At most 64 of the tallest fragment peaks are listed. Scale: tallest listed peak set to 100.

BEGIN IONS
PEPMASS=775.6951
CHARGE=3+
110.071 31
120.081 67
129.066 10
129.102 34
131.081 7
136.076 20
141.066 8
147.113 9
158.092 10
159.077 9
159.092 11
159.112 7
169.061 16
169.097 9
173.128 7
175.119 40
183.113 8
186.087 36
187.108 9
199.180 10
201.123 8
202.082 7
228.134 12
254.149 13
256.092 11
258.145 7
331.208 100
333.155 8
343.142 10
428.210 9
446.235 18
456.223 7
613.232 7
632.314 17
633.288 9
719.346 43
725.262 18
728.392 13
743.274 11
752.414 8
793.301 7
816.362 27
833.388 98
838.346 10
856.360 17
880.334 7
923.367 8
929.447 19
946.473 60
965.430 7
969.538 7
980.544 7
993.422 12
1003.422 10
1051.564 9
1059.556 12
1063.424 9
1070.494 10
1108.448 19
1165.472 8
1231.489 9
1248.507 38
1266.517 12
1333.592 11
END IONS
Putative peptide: GQFYHC(cam)SLDGTLLNSWDGVR, probability 55%; or GQFYHC(cam)SIDGTLINSWDGVR, probability 40%
Ion assignments, assuming the first:
110.071 → H immonium
120.081 → F immonium
131.081 → internal GT-CO
136.076 → Y immonium
141.066 → internal GT-H2O
158.092 → a2
159.077 → internal GT
159.092 → W immonium
169.061 → b2-NH3
173.128 → internal SL-CO
175.119 → y1
183.113 → internal SL-H2O
186.087 → b2
201.123 → internal SL
202.082 → internal NS
228.134 → internal LN
331.208 → y3
333.155 → b3
446.235 → y4
632.314 → y5
719.346 → y6
793.301 → b6
816.362 → y7-NH3
833.388 → y7
880.334 → b7
929.447 → y8-NH3
946.473 → y8
965.430 → a8
993.422 → b8
1059.556 → y9
1070.494 → y18++
1108.448 → b9
1165.472 → b10
1248.507 → b11-H2O
1266.517 → b11

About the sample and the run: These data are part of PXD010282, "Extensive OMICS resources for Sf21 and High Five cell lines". Organisms in this study: Spodoptera frugiperda and Trichoplusia ni. Recorded for this sample: strain: Sf21; material: cells; extract: tryptic peptides, high pH reversed-phase prefractionated; method: MaxQuant Andromeda peak list, HCD FTMS. The enzyme used for digestion was trypsin. The software merged each recognised isotope cluster into one peak at charge 1.